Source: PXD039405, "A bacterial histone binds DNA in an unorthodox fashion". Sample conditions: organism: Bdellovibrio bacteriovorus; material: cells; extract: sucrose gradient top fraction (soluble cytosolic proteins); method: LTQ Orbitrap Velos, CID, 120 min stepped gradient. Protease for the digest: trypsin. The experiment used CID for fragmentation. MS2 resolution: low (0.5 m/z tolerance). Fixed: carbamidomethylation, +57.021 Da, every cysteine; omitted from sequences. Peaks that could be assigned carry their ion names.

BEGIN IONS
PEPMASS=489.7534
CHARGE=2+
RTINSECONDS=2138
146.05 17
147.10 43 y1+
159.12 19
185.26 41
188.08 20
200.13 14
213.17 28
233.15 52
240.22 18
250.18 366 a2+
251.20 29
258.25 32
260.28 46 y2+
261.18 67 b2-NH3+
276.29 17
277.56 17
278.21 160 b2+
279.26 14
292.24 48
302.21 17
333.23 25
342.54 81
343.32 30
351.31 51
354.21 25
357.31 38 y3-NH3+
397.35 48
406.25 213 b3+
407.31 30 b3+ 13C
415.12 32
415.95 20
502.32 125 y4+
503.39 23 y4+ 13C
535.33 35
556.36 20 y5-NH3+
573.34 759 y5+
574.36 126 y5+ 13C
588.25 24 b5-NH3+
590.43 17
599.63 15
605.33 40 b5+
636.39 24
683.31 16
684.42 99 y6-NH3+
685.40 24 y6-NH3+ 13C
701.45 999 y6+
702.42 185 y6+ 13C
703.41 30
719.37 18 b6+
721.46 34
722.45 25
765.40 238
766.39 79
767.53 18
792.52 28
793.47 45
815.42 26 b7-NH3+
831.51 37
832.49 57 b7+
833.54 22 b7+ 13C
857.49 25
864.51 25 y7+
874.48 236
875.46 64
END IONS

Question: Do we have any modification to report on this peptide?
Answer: No reportable modification.

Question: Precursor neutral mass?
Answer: 977.492 Da, obtained as 2 × (m/z − 1.00728).

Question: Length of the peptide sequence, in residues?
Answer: The peptide has 8 residues.

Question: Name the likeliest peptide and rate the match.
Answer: NYQAQNLK [almost certain, 99%]

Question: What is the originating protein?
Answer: FHA domain-containing protein (B9G79_15955, A0A1Z3NBW1, Bdellovibrio bacteriovorus), residues 577 to 584.

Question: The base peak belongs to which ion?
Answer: The signal at m/z 701.45 corresponds to y6+, namely the last 6 residues (QAQNLK), charge 1+.

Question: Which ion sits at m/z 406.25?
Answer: The signal at m/z 406.25 corresponds to b3+, namely the first 3 residues (NYQ), charge 1+.